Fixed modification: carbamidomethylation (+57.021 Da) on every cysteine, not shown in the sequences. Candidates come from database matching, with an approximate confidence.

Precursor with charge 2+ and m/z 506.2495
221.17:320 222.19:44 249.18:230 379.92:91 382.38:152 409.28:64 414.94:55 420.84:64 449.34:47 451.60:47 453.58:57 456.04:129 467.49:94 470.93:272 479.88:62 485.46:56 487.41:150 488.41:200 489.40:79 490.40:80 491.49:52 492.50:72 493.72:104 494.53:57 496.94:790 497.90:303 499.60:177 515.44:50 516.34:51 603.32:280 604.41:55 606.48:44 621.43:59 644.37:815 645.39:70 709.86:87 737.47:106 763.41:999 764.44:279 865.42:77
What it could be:
* TFCSQLQK - firm
Calculated monoisotopic mass: 1010.4855 Da | Species: Magallana gigas | Residues whose order the peaks leave open: Q5-L6
Labelled peaks:
- a(2), 221.17
- b(2), 249.18
- y(6)++, 382.38
- b(3), 409.28
- y(7)++, 456.04
- precursor-H2O++, 496.94
- y(4), 516.34
- y(5), 603.32
- y(5) 13C, 604.41
- b(6), 737.47
- y(6), 763.41
- y(6) 13C, 764.44
- b(7), 865.42

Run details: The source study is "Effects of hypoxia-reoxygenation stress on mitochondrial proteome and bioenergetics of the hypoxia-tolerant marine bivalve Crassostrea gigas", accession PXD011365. Sampled organism(s): Magallana gigas. Protease used: trypsin. Acquired with CID fragmentation. Fragment tolerance: 0.5 m/z.